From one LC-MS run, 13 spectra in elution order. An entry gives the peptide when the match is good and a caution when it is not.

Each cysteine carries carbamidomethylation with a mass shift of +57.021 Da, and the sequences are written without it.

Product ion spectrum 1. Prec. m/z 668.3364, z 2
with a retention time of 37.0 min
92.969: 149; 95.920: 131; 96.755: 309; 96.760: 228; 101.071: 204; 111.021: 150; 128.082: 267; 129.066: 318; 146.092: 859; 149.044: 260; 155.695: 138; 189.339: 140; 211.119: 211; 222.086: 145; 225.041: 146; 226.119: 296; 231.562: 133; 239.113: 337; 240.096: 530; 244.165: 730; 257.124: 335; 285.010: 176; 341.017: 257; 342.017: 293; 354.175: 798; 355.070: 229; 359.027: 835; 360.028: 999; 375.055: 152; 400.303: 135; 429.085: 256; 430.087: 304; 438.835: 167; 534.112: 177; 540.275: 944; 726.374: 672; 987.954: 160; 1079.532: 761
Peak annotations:
a1: 101.071
b2-18: 239.113
b2-17: 240.096
y2: 244.165
b2: 257.124
b3: 354.175
y9^2+: 540.275
y6: 726.374
y9: 1079.532
Call: QQPQQPQQEPK
Certainty: highly likely
Calculated mass: 1334.6579 Da | Explained intensity: 40% | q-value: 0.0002

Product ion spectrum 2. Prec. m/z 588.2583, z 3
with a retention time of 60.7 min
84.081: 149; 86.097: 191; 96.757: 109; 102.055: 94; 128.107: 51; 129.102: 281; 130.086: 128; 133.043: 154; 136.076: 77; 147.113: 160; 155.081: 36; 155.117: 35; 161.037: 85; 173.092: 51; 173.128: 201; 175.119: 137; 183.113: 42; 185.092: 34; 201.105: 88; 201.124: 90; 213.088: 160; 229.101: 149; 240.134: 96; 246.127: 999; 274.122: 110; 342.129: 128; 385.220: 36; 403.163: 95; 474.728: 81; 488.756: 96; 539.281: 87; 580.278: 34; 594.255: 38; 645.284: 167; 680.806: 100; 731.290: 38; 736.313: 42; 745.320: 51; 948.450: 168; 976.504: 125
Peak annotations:
immonium K-17: 84.081
immonium L/I: 86.097
immonium E: 102.055
y1-18: 129.102
y1-17: 130.086
a1: 133.043
y1: 147.113
int PD-28: 185.092
int PD: 213.088
a2: 246.127
b2: 274.122
int PDE: 342.129
b3: 403.163
y8^2+: 474.728
y5: 594.255
y11^2+: 645.284
y12^2+: 680.806
y13-18^2+: 736.313
y13^2+: 745.320
y8: 948.450
Call: CIEAPDEPEKCSAEK
Certainty: highly likely
Calculated mass: 1761.7550 Da | Explained intensity: 67% | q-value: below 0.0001

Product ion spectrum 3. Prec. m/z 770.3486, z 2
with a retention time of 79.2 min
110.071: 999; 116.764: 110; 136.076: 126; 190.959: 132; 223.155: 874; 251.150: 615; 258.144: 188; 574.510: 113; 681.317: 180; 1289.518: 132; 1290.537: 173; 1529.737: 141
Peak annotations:
immonium H: 110.071
immonium Y: 136.076
a2: 223.155
b2: 251.150
y2-18: 258.144
y5: 681.317
Call: HIDCAYVYQNEK
Certainty: about even

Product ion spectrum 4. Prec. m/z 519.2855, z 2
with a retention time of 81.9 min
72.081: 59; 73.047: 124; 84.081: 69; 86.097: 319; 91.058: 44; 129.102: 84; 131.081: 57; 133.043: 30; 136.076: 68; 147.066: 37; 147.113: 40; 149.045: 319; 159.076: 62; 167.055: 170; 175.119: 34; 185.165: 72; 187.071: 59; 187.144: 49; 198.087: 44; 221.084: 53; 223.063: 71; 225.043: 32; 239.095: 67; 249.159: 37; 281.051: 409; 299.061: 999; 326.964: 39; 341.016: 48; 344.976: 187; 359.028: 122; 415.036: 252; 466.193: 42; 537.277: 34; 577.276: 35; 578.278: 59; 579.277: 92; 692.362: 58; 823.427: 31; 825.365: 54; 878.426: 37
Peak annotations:
immonium K-17: 84.081
immonium L/I: 86.097
y1-18: 129.102
immonium Y: 136.076
y1: 147.113
a2: 187.144
y6-17: 692.362
y7: 823.427
Call: LTNYATNIK
Certainty: highly likely
Calculated mass: 1036.5553 Da | Explained intensity: 16% | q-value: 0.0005

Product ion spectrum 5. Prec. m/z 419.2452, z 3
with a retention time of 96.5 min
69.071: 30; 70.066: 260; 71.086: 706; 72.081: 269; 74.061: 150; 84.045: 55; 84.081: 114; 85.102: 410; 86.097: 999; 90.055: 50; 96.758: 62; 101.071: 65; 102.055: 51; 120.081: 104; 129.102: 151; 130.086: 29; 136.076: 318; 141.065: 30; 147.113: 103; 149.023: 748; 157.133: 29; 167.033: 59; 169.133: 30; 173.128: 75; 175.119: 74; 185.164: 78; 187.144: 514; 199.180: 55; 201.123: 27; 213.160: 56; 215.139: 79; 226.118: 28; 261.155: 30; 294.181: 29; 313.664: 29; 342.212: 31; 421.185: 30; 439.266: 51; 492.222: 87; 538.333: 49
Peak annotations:
immonium P: 70.066
immonium V: 72.081
y1^2+: 74.061
immonium K-17: 84.081
immonium L/I: 86.097
y1-18: 129.102
y1-17: 130.086
y1: 147.113
b2-17: 226.118
y2: 261.155
b3: 342.212
y3: 421.185
b4: 439.266
y4: 492.222
b5: 538.333
Call: NKVPVLIACNK
Certainty: almost certain
Calculated mass: 1254.7118 Da | Explained intensity: 39% | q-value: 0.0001

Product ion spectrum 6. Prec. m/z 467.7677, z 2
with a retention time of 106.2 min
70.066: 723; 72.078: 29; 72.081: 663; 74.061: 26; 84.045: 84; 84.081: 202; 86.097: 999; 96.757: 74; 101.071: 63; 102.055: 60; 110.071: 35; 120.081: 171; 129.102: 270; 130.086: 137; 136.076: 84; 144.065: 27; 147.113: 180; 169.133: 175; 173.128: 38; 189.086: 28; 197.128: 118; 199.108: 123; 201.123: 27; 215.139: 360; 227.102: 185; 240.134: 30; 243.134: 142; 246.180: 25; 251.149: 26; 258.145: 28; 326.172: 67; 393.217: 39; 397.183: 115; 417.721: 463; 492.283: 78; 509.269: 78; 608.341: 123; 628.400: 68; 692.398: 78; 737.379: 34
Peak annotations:
immonium V: 72.081
immonium T: 74.061
immonium E-18: 84.045
immonium K-17: 84.081
immonium L/I: 86.097
immonium E: 102.055
y1-18: 129.102
y1-17: 130.086
y1: 147.113
int TV-28: 173.128
int TV: 201.123
a2: 215.139
b2: 243.134
y2: 246.180
b3-18: 326.172
y3: 393.217
y4: 492.283
y6-64: 628.400
y6: 692.398
Call: LETVVM(ox)VK
Certainty: almost certain
Calculated mass: 933.5205 Da | Explained intensity: 56% | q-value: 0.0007

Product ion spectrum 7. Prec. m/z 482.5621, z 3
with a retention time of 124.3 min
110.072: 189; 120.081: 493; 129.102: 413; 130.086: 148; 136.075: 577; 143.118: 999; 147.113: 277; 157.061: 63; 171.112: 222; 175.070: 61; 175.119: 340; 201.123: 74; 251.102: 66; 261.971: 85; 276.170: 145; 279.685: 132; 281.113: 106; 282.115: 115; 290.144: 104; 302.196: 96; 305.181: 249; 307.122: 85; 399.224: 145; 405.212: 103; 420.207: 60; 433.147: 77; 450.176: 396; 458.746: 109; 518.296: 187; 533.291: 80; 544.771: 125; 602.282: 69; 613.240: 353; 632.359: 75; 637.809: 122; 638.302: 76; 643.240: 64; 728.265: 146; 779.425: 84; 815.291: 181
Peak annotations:
immonium F: 120.081
immonium Y: 136.075
y1: 175.119
int IS: 201.123
b2: 276.170
y2: 290.144
y4^2+: 307.122
b3: 405.212
y3-17: 433.147
y3: 450.176
b4: 518.296
y4: 613.240
y5: 728.265
y6: 815.291
Call: FKEIISDYCDR
Certainty: almost certain
Calculated mass: 1444.6657 Da | Explained intensity: 44% | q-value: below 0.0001

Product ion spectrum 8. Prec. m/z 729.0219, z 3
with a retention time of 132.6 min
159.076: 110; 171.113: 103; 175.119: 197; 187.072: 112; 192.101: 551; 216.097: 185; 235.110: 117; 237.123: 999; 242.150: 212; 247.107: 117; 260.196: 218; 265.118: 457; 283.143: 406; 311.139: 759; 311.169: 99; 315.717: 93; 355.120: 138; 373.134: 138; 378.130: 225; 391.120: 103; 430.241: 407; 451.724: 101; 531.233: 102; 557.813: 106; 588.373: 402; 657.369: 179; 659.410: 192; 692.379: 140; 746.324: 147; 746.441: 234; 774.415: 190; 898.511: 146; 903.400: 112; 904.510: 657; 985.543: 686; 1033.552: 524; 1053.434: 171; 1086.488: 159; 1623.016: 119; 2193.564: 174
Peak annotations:
a2: 237.123
b2-18: 247.107
y2: 260.196
b2: 265.118
y12-18^2+: 557.813
y6: 588.373
y7: 659.410
y8: 746.441
y10: 904.510
y11: 1033.552
b9: 1053.434
Call: YTEESKADEVEGTSAAASVIK
Certainty: highly likely
Calculated mass: 2184.0434 Da | Explained intensity: 40% | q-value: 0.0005

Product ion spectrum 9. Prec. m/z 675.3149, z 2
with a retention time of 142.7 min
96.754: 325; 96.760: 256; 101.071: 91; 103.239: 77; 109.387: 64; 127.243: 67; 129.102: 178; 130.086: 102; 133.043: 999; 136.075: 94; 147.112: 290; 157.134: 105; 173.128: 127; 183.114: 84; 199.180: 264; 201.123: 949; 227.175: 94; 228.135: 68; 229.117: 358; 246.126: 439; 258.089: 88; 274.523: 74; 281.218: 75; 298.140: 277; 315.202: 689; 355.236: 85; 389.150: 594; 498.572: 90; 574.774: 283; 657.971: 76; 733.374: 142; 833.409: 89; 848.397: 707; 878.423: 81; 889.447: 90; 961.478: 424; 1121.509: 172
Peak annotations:
y1-18: 129.102
y1-17: 130.086
immonium C(cam): 133.043
y1: 147.112
a2: 201.123
b2: 229.117
y3: 315.202
b3: 389.150
y7: 733.374
y8: 848.397
y9: 961.478
y10: 1121.509
Call: DLCLDTDTTPAK
Certainty: almost certain
Calculated mass: 1348.6180 Da | Explained intensity: 62% | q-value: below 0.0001

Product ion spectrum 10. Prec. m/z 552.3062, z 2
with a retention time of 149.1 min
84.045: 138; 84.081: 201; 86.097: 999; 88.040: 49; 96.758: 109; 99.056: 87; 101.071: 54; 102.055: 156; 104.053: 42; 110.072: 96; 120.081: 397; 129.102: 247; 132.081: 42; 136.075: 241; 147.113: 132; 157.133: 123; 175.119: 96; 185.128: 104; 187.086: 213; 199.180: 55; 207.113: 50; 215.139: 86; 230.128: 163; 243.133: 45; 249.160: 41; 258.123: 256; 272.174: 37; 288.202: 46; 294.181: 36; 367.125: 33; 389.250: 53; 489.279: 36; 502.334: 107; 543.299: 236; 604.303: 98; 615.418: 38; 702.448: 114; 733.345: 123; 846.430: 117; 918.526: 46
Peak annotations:
immonium E-18: 84.045
immonium L/I: 86.097
a1: 101.071
immonium E: 102.055
y1: 175.119
y2: 288.202
y3: 389.250
y4: 502.334
parent-18^2+: 543.299
y5: 615.418
y6: 702.448
y8: 918.526
Call: QGSESILTLR
Certainty: almost certain
Calculated mass: 1102.5982 Da | Explained intensity: 39% | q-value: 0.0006

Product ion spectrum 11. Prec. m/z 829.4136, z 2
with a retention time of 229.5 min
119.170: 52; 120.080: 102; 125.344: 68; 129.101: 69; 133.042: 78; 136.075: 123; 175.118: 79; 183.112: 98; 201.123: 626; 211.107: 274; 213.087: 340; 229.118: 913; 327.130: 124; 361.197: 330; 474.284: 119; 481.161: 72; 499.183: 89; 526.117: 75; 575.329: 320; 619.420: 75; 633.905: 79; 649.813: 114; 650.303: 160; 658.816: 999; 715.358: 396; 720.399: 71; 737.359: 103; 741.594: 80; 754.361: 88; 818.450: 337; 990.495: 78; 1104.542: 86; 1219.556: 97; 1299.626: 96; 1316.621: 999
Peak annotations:
y1: 175.118
a2: 201.123
b2-18: 211.107
int PD: 213.087
b2: 229.118
int PDN: 327.130
y2: 361.197
y3: 474.284
y4: 575.329
y12-18^2+: 649.813
y12^2+: 658.816
y13^2+: 715.358
y7: 818.450
y9: 990.495
y10: 1104.542
y11: 1219.556
y12: 1316.621
Call: EVLPDNGDGSVTIWR
Certainty: almost certain
Calculated mass: 1656.8107 Da | Explained intensity: 80% | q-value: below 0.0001

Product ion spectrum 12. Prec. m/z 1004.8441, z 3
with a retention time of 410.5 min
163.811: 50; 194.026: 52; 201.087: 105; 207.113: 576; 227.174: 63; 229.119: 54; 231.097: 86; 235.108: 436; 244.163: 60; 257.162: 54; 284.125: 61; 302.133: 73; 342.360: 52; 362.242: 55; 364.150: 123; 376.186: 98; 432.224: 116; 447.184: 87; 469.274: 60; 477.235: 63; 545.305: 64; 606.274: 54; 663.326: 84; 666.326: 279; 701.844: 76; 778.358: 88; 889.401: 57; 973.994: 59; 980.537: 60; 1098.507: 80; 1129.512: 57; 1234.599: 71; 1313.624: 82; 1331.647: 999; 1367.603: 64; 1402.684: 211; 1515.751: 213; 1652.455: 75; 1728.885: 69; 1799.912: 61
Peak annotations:
int AE: 201.087
a2: 207.113
int IL: 227.174
int DI: 229.119
int ET: 231.097
b2: 235.108
int AET-18: 284.125
int AET: 302.133
y3: 362.242
b3: 364.150
int LFD: 376.186
b4-18: 447.184
int TLFD: 477.235
y6: 663.326
y13^2+: 666.326
y14^2+: 701.844
y7: 778.358
y20^2+: 973.994
y12: 1234.599
y13-18: 1313.624
y13: 1331.647
y14: 1402.684
y15: 1515.751
y18: 1728.885
y19: 1799.912
Call: YAETLFDILFAGGVLAPGGTLQDEGDKSK
Certainty: highly likely
Calculated mass: 3011.5128 Da | Explained intensity: 81% | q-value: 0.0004

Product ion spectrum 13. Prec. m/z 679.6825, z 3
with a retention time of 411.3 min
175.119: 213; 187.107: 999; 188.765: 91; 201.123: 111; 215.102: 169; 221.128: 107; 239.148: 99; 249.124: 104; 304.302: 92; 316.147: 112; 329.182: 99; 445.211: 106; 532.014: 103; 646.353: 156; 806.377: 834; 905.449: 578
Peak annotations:
y1: 175.119
a2: 187.107
int VT: 201.123
b2: 215.102
int TF-28: 221.128
int TF: 249.124
b3: 316.147
int LTN: 329.182
b4-18: 445.211
y5: 646.353
y6: 806.377
b8: 905.449
Call: DVTFLDLTNIVCETIQR
Certainty: highly likely
Calculated mass: 2036.0248 Da | Explained intensity: 90% | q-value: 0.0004

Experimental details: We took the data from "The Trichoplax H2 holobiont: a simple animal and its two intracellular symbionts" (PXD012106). The sample originates from Trichoplax sp. H2. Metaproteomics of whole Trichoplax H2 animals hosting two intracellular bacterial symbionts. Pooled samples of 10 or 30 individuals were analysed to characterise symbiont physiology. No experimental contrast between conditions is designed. Sample details: material: whole animals. Proteolysis: trypsin. The spectra come from Q Exactive, and fragmentation was by HCD.